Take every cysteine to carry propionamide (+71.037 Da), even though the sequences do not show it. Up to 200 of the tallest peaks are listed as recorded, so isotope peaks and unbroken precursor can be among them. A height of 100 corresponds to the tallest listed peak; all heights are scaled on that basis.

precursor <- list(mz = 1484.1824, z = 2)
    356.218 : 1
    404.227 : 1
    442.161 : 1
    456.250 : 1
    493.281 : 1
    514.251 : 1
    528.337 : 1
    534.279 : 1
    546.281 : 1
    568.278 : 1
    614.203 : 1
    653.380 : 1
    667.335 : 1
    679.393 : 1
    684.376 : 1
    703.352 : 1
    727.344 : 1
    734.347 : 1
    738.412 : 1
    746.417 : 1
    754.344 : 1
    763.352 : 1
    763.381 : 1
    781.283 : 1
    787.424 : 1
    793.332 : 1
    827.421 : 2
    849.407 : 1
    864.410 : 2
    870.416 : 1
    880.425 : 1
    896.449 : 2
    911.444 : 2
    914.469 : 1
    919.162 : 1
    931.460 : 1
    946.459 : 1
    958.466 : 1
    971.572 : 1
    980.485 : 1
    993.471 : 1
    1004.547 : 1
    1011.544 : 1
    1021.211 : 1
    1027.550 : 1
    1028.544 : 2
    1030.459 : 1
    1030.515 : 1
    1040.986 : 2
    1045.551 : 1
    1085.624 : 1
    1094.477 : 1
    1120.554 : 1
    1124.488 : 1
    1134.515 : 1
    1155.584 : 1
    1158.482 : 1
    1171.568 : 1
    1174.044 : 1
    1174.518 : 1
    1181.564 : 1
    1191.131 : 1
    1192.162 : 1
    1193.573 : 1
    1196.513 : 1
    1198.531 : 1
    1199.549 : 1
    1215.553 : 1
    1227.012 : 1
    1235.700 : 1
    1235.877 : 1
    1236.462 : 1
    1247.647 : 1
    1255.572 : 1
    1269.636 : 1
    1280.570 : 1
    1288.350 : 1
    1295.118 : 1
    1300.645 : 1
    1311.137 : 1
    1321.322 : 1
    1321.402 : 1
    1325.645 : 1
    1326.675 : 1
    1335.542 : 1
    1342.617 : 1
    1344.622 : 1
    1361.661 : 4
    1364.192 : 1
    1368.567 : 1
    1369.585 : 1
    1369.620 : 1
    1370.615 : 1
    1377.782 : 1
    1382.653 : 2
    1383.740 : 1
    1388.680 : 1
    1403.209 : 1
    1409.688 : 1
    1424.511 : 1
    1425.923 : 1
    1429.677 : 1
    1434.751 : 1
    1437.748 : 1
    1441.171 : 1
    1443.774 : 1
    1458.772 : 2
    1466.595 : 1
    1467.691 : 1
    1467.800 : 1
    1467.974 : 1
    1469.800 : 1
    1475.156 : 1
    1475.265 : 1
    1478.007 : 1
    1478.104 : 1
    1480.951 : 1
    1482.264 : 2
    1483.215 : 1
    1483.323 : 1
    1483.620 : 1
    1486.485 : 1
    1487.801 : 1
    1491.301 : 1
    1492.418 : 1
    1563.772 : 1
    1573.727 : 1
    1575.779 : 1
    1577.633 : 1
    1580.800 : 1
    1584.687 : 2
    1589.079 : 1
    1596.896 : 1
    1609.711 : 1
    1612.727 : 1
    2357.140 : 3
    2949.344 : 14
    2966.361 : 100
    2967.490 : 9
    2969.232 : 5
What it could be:
#1 ETLNQLQSLQNSLECAMETTEEQTR 0.90
Calculated monoisotopic mass: 2966.3597 Da
Error: -3.2 ppm
Intensity explained: 7%
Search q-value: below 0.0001
Residues whose order the peaks leave open: E1-N4, Q5-Q7, S12-E14, C15-A16, M17-E18, T20-E22, Q23-R25
Ions assigned:
- y3, 404.227
- b5-H2O, 568.278
- y6, 763.352
- b7, 827.421
- y7, 864.410
- b8-H2O, 896.449
- b8, 914.469
- b9, 1027.550
- y9, 1124.488
- b10, 1155.584
- y21++, 1255.572
- b11, 1269.636
- y11, 1369.585
- prec-H2O++, 1475.156
- b14-H2O, 1580.800

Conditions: Organism of origin: Homo sapiens. Experimental condition: material: cerebral cortex; clinical group: Alzheimer disease; extract: sarkosyl-insoluble fraction. The digestion used trypsin. The data come from timsTOF Pro.